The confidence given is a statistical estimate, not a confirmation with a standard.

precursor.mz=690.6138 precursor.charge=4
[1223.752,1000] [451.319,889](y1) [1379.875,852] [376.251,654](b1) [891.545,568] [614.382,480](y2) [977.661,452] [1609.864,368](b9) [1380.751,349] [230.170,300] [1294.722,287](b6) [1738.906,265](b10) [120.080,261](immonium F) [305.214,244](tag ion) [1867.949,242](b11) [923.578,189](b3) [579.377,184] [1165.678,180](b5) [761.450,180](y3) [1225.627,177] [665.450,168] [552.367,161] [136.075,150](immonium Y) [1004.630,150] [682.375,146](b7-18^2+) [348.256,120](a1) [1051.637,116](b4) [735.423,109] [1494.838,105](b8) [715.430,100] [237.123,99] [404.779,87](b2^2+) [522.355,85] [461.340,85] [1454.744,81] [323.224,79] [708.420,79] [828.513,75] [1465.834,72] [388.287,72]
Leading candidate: [TMTpro]-AK[TMTpro]DQNESLDEEMFYK[TMTpro], probability 0.99
Modified residues: a TMTpro tag on the N-terminus, a TMTpro tag on K2 and a TMTpro tag on K15 | Calculated mass: 2758.4305 Da | Precursor error: -1.6 ppm | Intensity explained: 48% | Species: Mus musculus | Order not shown by the fragments: S7-L8

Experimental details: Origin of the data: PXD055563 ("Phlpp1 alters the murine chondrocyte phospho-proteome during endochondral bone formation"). Species sampled: Mus musculus. Sample details: material: chondrocytes; extract: total protein (unenriched); fraction: 11. The protease here was trypsin. The instrument used was Orbitrap Fusion Lumos.